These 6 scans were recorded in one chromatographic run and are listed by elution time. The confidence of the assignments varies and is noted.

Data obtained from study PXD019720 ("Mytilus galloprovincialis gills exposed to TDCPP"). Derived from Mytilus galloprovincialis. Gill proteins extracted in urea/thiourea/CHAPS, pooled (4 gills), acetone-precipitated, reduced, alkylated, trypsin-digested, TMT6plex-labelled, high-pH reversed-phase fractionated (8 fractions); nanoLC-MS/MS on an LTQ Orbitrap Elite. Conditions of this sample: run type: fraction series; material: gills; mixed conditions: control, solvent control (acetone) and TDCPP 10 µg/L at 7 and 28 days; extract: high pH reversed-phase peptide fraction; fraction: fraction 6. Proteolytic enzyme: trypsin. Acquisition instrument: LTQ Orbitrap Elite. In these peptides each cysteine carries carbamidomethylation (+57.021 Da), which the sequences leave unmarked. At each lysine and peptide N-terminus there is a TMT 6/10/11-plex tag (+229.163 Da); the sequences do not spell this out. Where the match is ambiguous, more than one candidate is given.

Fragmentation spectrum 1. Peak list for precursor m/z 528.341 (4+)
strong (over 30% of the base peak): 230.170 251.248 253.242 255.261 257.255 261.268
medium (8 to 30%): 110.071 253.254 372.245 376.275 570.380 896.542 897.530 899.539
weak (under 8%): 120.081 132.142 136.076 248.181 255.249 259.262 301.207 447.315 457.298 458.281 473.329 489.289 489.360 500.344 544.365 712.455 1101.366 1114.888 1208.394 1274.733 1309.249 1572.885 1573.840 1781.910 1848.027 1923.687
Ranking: unassigned

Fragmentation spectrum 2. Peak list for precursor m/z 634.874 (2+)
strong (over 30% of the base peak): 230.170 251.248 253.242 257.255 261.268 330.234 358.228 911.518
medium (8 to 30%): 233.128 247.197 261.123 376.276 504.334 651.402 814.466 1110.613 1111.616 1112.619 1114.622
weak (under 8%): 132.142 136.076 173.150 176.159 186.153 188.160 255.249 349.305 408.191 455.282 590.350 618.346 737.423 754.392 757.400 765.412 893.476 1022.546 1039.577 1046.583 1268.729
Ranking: no confident match

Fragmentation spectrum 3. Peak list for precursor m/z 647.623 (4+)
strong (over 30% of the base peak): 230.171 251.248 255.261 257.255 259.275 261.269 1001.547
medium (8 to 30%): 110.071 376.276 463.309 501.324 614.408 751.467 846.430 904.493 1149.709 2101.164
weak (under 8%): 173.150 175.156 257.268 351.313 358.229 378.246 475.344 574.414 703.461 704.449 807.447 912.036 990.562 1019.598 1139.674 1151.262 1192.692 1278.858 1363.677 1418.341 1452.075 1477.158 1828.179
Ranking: unknown

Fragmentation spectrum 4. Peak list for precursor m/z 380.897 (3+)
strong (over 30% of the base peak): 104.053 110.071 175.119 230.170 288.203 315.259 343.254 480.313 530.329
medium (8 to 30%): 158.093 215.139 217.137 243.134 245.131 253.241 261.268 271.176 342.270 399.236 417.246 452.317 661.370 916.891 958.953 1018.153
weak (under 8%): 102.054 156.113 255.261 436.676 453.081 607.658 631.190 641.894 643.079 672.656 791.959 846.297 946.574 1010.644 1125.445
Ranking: {"IHMLELR": "95%"}
Chemical formula: C48[13C]4H90N13[15N]O12S; Calculated monoisotopic mass: 1139.6688 Da
Labelled peaks: immonium E (102.054), immonium M (104.053), immonium H (110.071), y1-17 (158.093), y1 (175.119), int. LE-28 (215.139), int. ML-28 (217.137), whole tag (230.170), int. LE (243.134), int. ML (245.131), y2-17 (271.176), y2 (288.203), a1 (315.259), b1 (343.254), y3-18 (399.236), y3 (417.246), a2 (452.317), b2 (480.313), y4 (530.329), y5 (661.370)

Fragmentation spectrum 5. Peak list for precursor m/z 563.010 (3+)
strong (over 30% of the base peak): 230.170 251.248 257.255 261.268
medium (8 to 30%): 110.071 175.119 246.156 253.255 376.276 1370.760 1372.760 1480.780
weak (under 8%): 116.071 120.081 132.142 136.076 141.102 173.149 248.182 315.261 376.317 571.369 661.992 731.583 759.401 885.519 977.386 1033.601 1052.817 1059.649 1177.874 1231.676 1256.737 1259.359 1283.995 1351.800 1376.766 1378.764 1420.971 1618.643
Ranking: {"LLDKISSPEAR": "75%"}
Labelled peaks: y1 (175.119), whole tag (230.170), y2 (246.156), a1 (315.261), b3 (571.369), y7 (759.401), y9 (1231.676)

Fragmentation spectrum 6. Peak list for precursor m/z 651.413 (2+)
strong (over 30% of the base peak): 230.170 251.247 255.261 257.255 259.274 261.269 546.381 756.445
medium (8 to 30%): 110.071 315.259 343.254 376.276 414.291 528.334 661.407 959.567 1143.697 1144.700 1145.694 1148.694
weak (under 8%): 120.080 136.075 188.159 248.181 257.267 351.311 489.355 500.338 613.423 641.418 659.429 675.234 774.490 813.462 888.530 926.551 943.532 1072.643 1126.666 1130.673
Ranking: {"LANIDGLK": "65%", "LANIGDLK": "5%"}
Two adjacent residues could be the other way round.
Labelled peaks (top candidate): whole tag (230.170), a1 (315.259), b1 (343.254), y1 (376.276), b2 (414.291), y2 (489.355), a3 (500.338), b3 (528.334), y3 (546.381), a4 (613.423), b4 (641.418), y4 (661.407), b5 (756.445), y5 (774.490), b6 (813.462), y6 (888.530), b7 (926.551), y7 (959.567)